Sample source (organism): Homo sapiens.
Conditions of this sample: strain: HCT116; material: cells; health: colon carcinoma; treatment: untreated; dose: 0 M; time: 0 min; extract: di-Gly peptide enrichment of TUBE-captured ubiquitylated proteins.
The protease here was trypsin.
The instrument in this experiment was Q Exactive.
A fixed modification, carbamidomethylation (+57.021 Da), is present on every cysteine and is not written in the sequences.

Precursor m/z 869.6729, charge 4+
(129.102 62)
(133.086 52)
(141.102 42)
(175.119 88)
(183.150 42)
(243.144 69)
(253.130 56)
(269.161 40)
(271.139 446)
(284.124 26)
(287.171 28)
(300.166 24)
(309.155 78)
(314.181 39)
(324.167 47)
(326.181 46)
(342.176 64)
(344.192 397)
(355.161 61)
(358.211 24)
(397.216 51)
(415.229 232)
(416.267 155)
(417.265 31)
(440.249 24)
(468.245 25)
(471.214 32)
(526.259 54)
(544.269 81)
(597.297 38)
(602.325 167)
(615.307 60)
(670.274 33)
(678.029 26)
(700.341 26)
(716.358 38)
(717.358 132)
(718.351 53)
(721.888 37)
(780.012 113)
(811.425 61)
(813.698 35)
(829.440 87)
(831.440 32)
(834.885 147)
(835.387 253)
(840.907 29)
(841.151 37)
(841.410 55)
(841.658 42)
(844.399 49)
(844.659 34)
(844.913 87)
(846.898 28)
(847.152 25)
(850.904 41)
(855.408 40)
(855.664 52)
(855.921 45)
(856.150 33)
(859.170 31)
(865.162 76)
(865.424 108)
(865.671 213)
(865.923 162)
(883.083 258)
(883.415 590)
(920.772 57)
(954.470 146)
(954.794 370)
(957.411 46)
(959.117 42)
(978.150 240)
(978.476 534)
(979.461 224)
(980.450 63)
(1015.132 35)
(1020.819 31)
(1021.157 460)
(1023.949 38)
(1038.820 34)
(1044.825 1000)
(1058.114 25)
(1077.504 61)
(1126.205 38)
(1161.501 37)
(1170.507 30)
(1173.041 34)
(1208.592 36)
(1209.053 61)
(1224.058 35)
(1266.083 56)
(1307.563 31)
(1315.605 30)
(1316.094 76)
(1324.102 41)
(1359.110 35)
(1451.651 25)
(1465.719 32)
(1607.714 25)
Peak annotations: 175.119: y1, 314.181: internal K(+114.04)A, 326.181: b2-H2O, 344.192: b2, 397.216: b3-H2O, 415.229: b3, 416.267: y3, 526.259: b4-H2O, 544.269: b4, 597.297: b5-H2O, 602.325: y5, 615.307: b5, 670.274: internal PGRDED, 716.358: b6, 717.358: y6, 780.012: y20(3+), 811.425: b7-H2O, 829.440: b7, 834.885: y14(2+), 835.387: y14(2+)+i, 865.162: prec-H2O(4+), 865.424: prec-NH3(4+), 865.671: prec-NH3(4+)+i, 865.923: prec-NH3(4+)+2i, 883.083: y23(3+), 883.415: y23(3+)+i, 920.772: y24(3+), 954.470: y25(3+), 978.150: y26(3+), 979.461: y8, 1020.819: b27(3+), 1021.157: y27(3+), 1044.825: y28(3+), 1315.605: y23-NH3(2+), 1324.102: y23(2+)
Plausible peptides:
1. TK(+114.04)AEATIPLVPGRDEDFVGRDDFDDADQLR 90%
Monoisotopic mass: 3474.6652 Da
Error: -0.8 ppm
Backbone bonds with an ion: 13 of 29
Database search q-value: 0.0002
From protein: NEDD4 family-interacting protein 1 (NDFIP1, Q9BT67)
Location: 82-111
Taxon: Homo sapiens
Order taken from the database: T1-K2, P8-V10, P11-D16, F17-D22, F23-D24, A26-D27, Q28-L29